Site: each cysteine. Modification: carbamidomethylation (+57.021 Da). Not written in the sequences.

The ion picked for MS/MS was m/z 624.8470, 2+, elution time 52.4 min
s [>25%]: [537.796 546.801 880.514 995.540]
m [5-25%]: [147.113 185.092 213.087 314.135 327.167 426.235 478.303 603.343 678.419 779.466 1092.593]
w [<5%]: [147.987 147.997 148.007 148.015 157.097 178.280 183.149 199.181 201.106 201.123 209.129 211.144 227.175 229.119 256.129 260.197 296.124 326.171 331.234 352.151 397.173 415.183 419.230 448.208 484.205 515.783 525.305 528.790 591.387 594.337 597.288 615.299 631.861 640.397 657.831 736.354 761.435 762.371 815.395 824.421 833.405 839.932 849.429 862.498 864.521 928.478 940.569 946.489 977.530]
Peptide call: (carb)-LPDTTSIFALK
Match confidence: 0.85
Lower-ranked matches: none of these, probability 0.15
Elemental formula: C57H93N13O18
Calculated monoisotopic mass: 1247.6762 Da
Precursor error: +2.6 ppm
Explained intensity: 76%
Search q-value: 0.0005
Neutral mass: 1247.679 Da
Ions assigned: 147.113: y1, 157.097: b1, 185.092: PD-CO internal, 201.123: SI internal, 213.087: PD internal, 260.197: y2, 296.124: PDT-H2O internal, 314.135: PDT internal, 331.234: y3, 415.183: PDTT internal, 419.230: SIFA internal, 478.303: y4, 537.796: y10-H2O²⁺, 546.801: y10²⁺, 591.387: y5, 615.299: PDTTSI internal, 678.419: y6, 779.466: y7, 862.498: y8-H2O, 880.514: y8, 977.530: y9-H2O, 995.540: y9, 1092.593: y10

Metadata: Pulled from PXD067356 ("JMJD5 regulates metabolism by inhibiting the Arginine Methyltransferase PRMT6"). Organisms in this study: Homo sapiens and Mus musculus. Conditions of this sample: genotype: JMJD5 catalytically dead mutant. The protease used was trypsin. MS2 spectra: HCD, acquired on Orbitrap Fusion Lumos.